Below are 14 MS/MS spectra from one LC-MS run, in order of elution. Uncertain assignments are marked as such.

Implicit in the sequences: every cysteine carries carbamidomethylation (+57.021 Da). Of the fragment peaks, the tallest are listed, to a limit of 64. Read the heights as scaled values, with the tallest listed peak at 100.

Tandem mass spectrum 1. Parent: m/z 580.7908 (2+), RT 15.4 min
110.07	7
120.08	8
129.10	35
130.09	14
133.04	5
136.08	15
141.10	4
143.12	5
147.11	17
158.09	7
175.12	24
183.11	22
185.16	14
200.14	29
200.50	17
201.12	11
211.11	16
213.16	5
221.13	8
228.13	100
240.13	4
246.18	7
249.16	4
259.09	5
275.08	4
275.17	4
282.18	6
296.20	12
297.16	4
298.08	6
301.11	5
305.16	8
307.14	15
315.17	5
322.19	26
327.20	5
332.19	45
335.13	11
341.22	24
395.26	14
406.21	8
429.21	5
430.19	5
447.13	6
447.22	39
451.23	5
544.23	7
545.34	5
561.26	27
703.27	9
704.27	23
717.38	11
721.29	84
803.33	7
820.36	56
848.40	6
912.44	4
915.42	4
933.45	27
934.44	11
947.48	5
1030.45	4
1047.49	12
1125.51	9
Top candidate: INLVCNN[Deamidated]GQK
How sure: 99%
Backbone bonds with an ion: 9 of 9
Marked peaks: 147.11 [y1], 275.17 [y2], 332.19 [y3], 447.22 [y4], 561.26 [y5], 721.29 [y6], 820.36 [y7], 933.45 [y8], 1047.49 [y9], 228.13 [b2], 341.22 [b3], 129.10 [y1-18], 130.09 [y1-17], 315.17 [y3-17], 429.21 [y4-18], 430.19 [y4-17], 544.23 [y5-17], 704.27 [y6-17], 803.33 [y7-17], 1030.45 [y9-17], 211.11 [b2-17], 200.14 [a2], 185.16 [int LV-28], 213.16 [int LV], 275.08 [int CN], 301.11 [int N[Deamidated]GQ], 327.20 [int NLV], 447.13 [int CNN[Deamidated]G], 133.04 [Imm-C(cam)]

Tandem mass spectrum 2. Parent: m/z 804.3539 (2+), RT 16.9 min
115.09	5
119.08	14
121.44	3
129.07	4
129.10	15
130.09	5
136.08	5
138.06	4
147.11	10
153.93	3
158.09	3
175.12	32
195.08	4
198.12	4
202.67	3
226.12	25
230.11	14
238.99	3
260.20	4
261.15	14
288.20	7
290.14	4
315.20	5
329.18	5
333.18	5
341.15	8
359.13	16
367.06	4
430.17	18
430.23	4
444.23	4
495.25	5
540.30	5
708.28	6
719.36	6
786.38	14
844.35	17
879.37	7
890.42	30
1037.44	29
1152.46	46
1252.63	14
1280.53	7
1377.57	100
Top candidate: TQPQDSACQAMVDR isolated at M+1
How sure: 99%
Backbone bonds with an ion: 8 of 13
Protein match: Glucose dehydrogenase [FAD, quinone] (LOC552457, A0A7M7GSU0)
Marked peaks: 175.12 [y1], 290.14 [y2], 719.36 [y6], 879.37 [y7], 1037.44 [y9], 1152.46 [y10], 1280.53 [y11], 1377.57 [y12], 230.11 [b2], 158.09 [y1-17], 198.12 [int QP-28], 226.12 [int QP], 341.15 [int PQD]

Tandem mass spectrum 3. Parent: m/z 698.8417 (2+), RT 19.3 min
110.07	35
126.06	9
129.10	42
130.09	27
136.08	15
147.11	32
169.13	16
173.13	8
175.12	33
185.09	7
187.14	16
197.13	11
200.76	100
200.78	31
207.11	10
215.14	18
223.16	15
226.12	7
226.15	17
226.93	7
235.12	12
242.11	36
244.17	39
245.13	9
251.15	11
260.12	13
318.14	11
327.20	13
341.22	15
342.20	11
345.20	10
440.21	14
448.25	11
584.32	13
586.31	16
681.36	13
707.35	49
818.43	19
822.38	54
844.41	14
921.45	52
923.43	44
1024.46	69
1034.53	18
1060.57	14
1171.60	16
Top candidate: TGTLTTN[Deamidated]QMSVSR
How sure: 99%
Backbone bonds with an ion: 7 of 12
Protein match: Calcium-transporting ATPase (410371, A0A7M7GXB9)
Marked peaks: 175.12 [y1], 448.25 [y4], 707.35 [y6], 822.38 [y7], 923.43 [y8], 1024.46 [y9], 260.12 [b3], 245.13 [y2-17], 242.11 [b3-18]

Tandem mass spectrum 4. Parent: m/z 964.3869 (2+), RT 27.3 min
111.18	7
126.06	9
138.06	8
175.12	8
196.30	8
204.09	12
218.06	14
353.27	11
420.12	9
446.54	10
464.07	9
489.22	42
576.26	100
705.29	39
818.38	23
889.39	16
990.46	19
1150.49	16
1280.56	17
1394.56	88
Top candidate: GCSDIDECTALESPCGR isolated at M+1
How sure: 99%
Backbone bonds with an ion: 10 of 16
Protein match: Uncharacterized protein LOC551170 isoform X1 (LOC551170, A0A7M7KZT6)
Marked peaks: 175.12 [y1], 489.22 [y4], 576.26 [y5], 705.29 [y6], 818.38 [y7], 990.46 [y9], 1150.49 [y10], 1394.56 [y12], 218.06 [b2], 420.12 [b4]

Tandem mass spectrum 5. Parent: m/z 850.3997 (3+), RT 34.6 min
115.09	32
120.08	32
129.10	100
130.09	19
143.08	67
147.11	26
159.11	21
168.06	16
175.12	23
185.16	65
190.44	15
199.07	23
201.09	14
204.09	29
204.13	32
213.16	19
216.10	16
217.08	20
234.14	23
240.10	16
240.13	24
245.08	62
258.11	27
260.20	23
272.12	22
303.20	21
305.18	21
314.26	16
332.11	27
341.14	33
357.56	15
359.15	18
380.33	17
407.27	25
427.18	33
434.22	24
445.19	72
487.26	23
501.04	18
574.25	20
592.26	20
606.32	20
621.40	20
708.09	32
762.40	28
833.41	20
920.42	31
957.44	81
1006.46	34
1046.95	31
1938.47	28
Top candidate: LVNEEKDEIVDEEDETGAVEASK isolated at M+1
How sure: 90%
Backbone bonds with an ion: 9 of 22
Protein match: Methionine aminopeptidase 2 (551771, A0A7M7R9Z3)
Marked peaks: 147.11 [y1], 234.14 [y2], 305.18 [y3], 434.22 [y4], 762.40 [y8], 1006.46 [y10], 1046.95 [y19(2+)], 213.16 [b2], 957.44 [b8], 129.10 [y1-18], 130.09 [y1-17], 185.16 [a2], 359.15 [int ETGA]

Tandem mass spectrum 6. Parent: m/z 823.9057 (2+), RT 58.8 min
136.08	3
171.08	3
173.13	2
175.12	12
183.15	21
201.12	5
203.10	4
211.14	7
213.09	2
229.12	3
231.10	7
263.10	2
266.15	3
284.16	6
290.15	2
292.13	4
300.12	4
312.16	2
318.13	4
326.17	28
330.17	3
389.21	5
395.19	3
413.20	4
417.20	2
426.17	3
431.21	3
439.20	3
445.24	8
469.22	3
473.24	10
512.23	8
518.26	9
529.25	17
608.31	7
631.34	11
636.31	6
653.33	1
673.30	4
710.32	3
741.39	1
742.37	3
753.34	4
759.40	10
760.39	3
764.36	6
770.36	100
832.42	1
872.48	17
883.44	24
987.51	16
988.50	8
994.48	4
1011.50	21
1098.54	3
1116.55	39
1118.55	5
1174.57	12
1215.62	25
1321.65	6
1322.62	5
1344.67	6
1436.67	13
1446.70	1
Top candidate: PIDFYQLPGSPPCR
How sure: 99%
Backbone bonds with an ion: 9 of 13
Protein match: Glutathione S-transferase D1 isoform X1 (409490, A0A7M7GUY7)
Marked peaks: 175.12 [y1], 529.25 [y4], 673.30 [y6], 770.36 [y7], 883.44 [y8], 1011.50 [y9], 1174.57 [y10], 1436.67 [y12], 211.14 [b2], 326.17 [b3], 473.24 [b4], 636.31 [b5], 764.36 [b6], 1118.55 [b10], 512.23 [y4-17], 753.34 [y7-17], 994.48 [y9-17], 710.32 [y12-17(2+)], 183.15 [a2], 445.24 [a4], 608.31 [a5], 201.12 [int ID-28], 229.12 [int ID], 263.10 [int DF], 292.13 [int YQ], 426.17 [int DFY], 439.20 [int FYQ], 136.08 [Imm-Y]

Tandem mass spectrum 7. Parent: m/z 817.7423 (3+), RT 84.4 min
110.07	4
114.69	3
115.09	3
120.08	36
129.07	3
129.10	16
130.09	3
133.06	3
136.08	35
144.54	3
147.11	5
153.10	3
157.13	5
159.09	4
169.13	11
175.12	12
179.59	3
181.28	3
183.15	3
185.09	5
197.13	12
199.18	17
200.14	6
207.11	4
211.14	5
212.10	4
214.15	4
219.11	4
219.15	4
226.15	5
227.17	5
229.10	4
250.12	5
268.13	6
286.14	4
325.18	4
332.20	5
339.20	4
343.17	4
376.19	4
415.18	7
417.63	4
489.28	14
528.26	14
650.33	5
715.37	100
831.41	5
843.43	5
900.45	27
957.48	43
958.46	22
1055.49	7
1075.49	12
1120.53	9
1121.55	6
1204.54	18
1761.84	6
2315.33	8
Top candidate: IIPMWLSETSTAYGGGAPELSNR isolated at M+1
How sure: 90%
Backbone bonds with an ion: 9 of 22
Protein match: Heparanase isoform X1 (LOC725623, A0A7M7GQX7)
Marked peaks: 175.12 [y1], 376.19 [y3], 489.28 [y4], 715.37 [y6], 843.43 [y8], 900.45 [y9], 957.48 [y10], 1120.53 [y11], 227.17 [b2], 199.18 [a2], 129.07 [int GA], 183.15 [int IP-28], 211.14 [int IP], 229.10 [int PM], 415.18 [int PMW], 528.26 [int IPMW], 136.08 [Imm-Y], 159.09 [Imm-W]

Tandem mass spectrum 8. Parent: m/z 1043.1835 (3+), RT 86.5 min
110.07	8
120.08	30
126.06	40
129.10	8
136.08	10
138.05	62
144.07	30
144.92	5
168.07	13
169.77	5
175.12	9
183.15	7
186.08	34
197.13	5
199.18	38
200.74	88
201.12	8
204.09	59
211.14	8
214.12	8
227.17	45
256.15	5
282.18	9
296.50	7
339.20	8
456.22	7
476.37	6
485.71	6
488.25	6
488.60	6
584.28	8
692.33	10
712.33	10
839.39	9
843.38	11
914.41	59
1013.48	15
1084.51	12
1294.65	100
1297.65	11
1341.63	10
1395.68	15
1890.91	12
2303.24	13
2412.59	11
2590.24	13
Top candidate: LLLSN[Deamidated]GANQSLATEDGFTPLAVAMQQGHDK
How sure: 70%
Lower-ranked matches: LLLSNGAN[Deamidated]QSLATEDGFTPLAVAMQQGHDK [15%]
Protein match: Ankyrin-3-like isoform X1 (LOC113218745, A0A7M7L2W7)
Marked peaks (first sequence): 456.22 [y4], 584.28 [y5], 712.33 [y6], 843.38 [y7], 914.41 [y8], 1013.48 [y9], 1084.51 [y10], 1294.65 [y12], 1395.68 [y13], 227.17 [b2], 129.10 [y1-18], 199.18 [a2], 110.07 [Imm-H], 120.08 [Imm-F]

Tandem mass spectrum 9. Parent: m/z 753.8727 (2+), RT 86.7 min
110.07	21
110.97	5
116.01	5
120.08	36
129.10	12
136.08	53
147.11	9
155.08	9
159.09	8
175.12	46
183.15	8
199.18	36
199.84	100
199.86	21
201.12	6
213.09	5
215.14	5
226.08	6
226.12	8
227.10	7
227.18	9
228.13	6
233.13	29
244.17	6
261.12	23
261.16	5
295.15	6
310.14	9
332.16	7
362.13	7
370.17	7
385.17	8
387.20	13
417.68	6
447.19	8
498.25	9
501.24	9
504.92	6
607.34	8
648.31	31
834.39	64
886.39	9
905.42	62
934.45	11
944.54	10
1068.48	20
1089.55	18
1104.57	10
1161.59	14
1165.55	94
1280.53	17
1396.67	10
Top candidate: ILDPYAWFNPDR
How sure: 99%
Backbone bonds with an ion: 9 of 11
Protein match: Reticulon-like protein (102656074, A0A7M7GP36)
Marked peaks: 175.12 [y1], 387.20 [y3], 501.24 [y4], 648.31 [y5], 834.39 [y6], 905.42 [y7], 1068.48 [y8], 1165.55 [y9], 227.18 [b2], 370.17 [y3-17], 199.18 [a2], 213.09 [int DP], 233.13 [int PY-28], 261.12 [int PY], 332.16 [int PYA], 447.19 [int DPYA], 120.08 [Imm-F], 136.08 [Imm-Y], 159.09 [Imm-W]

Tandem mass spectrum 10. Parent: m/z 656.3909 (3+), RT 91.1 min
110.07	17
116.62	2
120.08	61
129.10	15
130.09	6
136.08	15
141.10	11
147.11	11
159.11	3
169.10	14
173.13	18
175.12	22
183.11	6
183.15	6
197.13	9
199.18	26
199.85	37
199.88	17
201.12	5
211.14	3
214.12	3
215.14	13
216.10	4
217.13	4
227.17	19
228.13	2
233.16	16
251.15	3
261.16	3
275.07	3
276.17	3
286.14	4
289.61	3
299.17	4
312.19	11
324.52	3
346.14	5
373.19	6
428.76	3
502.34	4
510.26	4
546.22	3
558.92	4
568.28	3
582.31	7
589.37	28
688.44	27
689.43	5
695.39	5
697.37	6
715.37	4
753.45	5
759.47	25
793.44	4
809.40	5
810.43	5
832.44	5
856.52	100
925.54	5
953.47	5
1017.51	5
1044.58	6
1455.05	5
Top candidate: LIIGQN[Deamidated]GILSTPAVSTIIR
How sure: 85%
Backbone bonds with an ion: 7 of 18
Protein match: phosphoglucomutase (alpha-D-glucose-1,6-bisphosphate-dependent) (411897, A0A7M7TF99)
Marked peaks: 175.12 [y1], 502.34 [y4], 589.37 [y5], 688.44 [y6], 759.47 [y7], 856.52 [y8], 428.76 [y8(2+)], 227.17 [b2], 793.44 [b8-17], 199.18 [a2], 299.17 [int IGQ]

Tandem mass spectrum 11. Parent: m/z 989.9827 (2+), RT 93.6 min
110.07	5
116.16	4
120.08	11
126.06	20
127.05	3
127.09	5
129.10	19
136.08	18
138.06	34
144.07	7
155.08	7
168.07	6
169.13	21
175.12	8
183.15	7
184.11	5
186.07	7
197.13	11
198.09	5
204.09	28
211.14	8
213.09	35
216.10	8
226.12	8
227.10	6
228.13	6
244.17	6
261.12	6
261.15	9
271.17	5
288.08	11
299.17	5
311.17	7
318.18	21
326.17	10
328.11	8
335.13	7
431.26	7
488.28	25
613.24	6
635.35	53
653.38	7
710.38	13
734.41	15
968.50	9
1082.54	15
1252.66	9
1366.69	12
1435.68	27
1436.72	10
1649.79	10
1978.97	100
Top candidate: N[Deamidated]GDPDLNGLNYAVFGLGNK
How sure: 90%
Backbone bonds with an ion: 11 of 18
Protein match: NADPH--cytochrome P450 reductase (LOC724870, A0A7M7H363)
Marked peaks: 261.15 [y2], 318.18 [y3], 431.26 [y4], 488.28 [y5], 635.35 [y6], 734.41 [y7], 968.50 [y9], 1082.54 [y10], 1252.66 [y12], 1366.69 [y13], 288.08 [b3], 613.24 [b6], 129.10 [y1-18], 228.13 [int GLG], 326.17 [int PDL], 328.11 [int DPD], 120.08 [Imm-F], 136.08 [Imm-Y]

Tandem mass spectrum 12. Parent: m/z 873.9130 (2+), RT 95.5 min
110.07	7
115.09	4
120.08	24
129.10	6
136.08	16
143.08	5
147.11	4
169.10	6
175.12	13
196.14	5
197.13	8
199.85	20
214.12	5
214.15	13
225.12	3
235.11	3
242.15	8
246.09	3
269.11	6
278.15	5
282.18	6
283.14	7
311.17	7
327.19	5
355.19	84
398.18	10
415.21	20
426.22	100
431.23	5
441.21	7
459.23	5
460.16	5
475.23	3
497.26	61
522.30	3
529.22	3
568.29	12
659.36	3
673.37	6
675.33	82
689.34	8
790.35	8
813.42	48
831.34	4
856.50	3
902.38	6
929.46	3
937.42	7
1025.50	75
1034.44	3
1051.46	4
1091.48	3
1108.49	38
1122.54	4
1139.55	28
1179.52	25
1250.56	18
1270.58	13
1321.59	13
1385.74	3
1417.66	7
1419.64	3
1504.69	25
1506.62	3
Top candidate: QLSFMNPDGSFSLFR isolated at M+1
How sure: 80%
Lower-ranked matches: Q[Deamidated]LSFMNPDGSFSLFR [5%]
Protein match: CD109 antigen (LOC413980, A0A7M7R9K9)
Marked peaks (first sequence): 175.12 [y1], 522.30 [y4], 813.42 [y7], 1025.50 [y9], 1139.55 [y10], 1270.58 [y11], 1417.66 [y12], 1504.69 [y13], 242.15 [b2], 225.12 [b2-17], 311.17 [b3-18], 459.23 [b4-17], 214.15 [a2], 120.08 [Imm-F]

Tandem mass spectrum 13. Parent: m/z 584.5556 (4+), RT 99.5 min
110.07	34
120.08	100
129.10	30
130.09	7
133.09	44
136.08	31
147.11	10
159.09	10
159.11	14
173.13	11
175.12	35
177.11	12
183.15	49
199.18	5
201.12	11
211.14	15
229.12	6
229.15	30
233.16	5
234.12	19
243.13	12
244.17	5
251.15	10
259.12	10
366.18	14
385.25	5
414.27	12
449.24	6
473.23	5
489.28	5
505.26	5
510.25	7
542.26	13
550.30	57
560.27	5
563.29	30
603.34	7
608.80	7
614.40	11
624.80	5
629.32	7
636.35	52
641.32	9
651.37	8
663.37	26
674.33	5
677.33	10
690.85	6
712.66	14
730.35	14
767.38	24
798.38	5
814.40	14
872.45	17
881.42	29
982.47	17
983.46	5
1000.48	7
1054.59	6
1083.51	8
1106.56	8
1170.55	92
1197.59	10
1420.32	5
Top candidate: IDHLAIFGSPISTTNMGEFKR isolated at M+1
How sure: 99%
Backbone bonds with an ion: 12 of 20
Protein match: Thioredoxin-like protein 1 (LOC550734, A0A7M7TFK6)
Marked peaks: 175.12 [y1], 636.35 [y5], 767.38 [y6], 881.42 [y7], 982.47 [y8], 1083.51 [y9], 542.26 [y9(2+)], 1170.55 [y10], 690.85 [y12(2+)], 229.12 [b2], 366.18 [b3], 550.30 [b5], 663.37 [b6], 201.12 [a2], 183.15 [int PI-28], 211.14 [int PI], 251.15 [int HL], 110.07 [Imm-H], 120.08 [Imm-F]

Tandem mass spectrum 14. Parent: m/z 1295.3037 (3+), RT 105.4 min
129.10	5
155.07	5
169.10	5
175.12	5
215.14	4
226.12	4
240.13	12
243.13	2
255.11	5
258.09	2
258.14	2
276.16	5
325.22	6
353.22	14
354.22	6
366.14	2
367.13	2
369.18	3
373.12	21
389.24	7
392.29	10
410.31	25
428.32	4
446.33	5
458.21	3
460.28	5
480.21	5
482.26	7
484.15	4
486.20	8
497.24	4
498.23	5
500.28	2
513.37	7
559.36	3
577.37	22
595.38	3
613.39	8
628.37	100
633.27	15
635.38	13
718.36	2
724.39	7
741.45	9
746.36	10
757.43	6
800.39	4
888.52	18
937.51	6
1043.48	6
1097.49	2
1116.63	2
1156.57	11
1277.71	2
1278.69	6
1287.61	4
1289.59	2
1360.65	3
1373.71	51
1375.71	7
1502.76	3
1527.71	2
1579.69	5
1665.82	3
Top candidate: IENGTIVGFPGAKPYEGENLMYEPCDIFIPAAIEK isolated at M+1
How sure: 75%
Lower-ranked matches: IENGTIVGFPGAKPYEGEN[Deamidated]LMYEPCDIFIPAAIEK [10%]; IEN[Deamidated]GTIVGFPGAKPYEGENLMYEPCDIFIPAAIEK [5%]
Protein match: glutamate dehydrogenase [NAD(P)(+)] (409253, A0A7M7ILW7)
Marked peaks (first sequence): 276.16 [y2], 389.24 [y3], 460.28 [y4], 628.37 [y6], 741.45 [y7], 888.52 [y8], 1116.63 [y10], 1373.71 [y12], 1502.76 [y13], 1665.82 [y14], 243.13 [b2], 129.10 [y1-18], 258.14 [y2-18], 497.24 [b5-18], 498.23 [b5-17], 215.14 [a2], 169.10 [int PA], 226.12 [int PGA], 240.13 [int PAA], 258.09 [int PC], 353.22 [int IPAA], 354.22 [int PGAK], 373.12 [int PCD], 482.26 [int PAAIE], 633.27 [int PCDIF], 746.36 [int PCDIFI]

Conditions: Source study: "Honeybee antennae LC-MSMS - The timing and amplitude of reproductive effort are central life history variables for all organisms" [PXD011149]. The sample material stems from Apis mellifera. Protease: trypsin. MS instrument: Q Exactive.